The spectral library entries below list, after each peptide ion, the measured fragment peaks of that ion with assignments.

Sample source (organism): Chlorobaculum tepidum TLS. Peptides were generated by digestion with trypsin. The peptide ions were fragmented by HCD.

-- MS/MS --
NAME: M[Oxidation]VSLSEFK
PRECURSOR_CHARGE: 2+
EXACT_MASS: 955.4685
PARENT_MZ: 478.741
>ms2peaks
peak 183.113 6 (b_2-CH4SO)
peak 187.144 15
peak 191.118 5
peak 192.550 4
peak 199.048 4
peak 201.123 11 (internal SL)
peak 214.086 4
peak 215.113 5
peak 217.082 9 (internal SE)
peak 219.116 100 (a_2)
peak 223.155 5
peak 229.286 4
peak 233.165 16
peak 234.123 16
peak 247.111 24 (b_2)
peak 251.150 30
peak 252.109 12
peak 270.144 11 (b_3-CH4SO)
peak 276.171 8 (y_2-H2O)
peak 280.104 9
peak 282.181 6
peak 294.181 71 (y_2)
peak 303.799 5
peak 310.176 18
peak 334.144 5 (b_3)
peak 337.198 17
peak 364.151 6 (internal SEF)
peak 365.193 55
peak 399.187 9
peak 405.214 16 (y_3-H2O)
peak 410.216 17
peak 417.199 6 (internal SLSE)
peak 419.239 8
peak 423.223 8 (y_3)
peak 446.743 20 (precursor-CH4SO²⁺)
peak 450.282 29
peak 492.247 5 (y_4-H2O)
peak 507.253 10
peak 510.256 24 (y_4)
peak 526.250 11
peak 532.324 7
peak 546.253 6
peak 563.296 6
peak 599.307 10 (b_6-CH4SO)
peak 623.340 13 (y_5)
peak 631.346 10
peak 661.372 5
peak 667.494 5
peak 692.357 6 (y_6-H2O)
peak 710.372 72 (y_6)
peak 715.411 9
peak 720.360 5
peak 786.096 5
peak 809.442 9 (y_7)
peak 819.425 32
peak 842.415 5
P(correct): 99%

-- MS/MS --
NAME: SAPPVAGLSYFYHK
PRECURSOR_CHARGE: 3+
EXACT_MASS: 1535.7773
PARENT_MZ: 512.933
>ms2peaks
peak 194.849 9
peak 197.128 45 (internal PV)
peak 207.123 9
peak 223.107 33
peak 227.036 9
peak 235.119 38
peak 243.480 8
peak 245.077 8
peak 266.161 36 (y_2-H2O)
peak 268.165 20 (internal PVA)
peak 284.172 88 (y_2)
peak 294.181 37 (internal PPV)
peak 301.130 37 (internal YH)
peak 325.187 21 (a_4)
peak 353.184 11 (b_4)
peak 365.218 24 (internal APPV)
peak 377.508 9
peak 379.186 12 (y_5²⁺)
peak 422.140 9
peak 422.240 68 (internal PPVAG)
peak 422.703 15 (y_6²⁺)
peak 437.641 10
peak 438.270 14 (internal PVAGL)
peak 447.234 58 (y_3)
peak 448.198 21 (internal FYH)
peak 460.242 22 (y_12³⁺)
peak 484.326 20
peak 507.328 48
peak 535.324 59 (internal PPVAGL)
peak 543.272 13 (y_9²⁺)
peak 559.288 11
peak 577.288 12
peak 590.356 14
peak 594.303 100 (y_4)
peak 604.346 29
peak 616.808 15
peak 622.355 50
peak 625.816 14
peak 630.024 11
peak 632.331 17 (y_11-H2O²⁺)
peak 641.334 42 (y_11²⁺)
peak 641.836 50 (y_11²⁺ M+1)
peak 671.213 11
peak 689.861 91 (y_12²⁺)
peak 757.366 48 (y_5)
peak 784.383 12
peak 785.418 19
peak 817.451 11
peak 818.461 14
peak 844.397 63 (y_6)
peak 932.488 13
peak 954.348 11
peak 1002.524 10
peak 1014.505 32 (y_8)
peak 1067.543 23
peak 1085.539 74 (y_9)
peak 1095.547 19
peak 1184.606 18 (y_10)
peak 1281.664 15 (y_11)
P(correct): 99%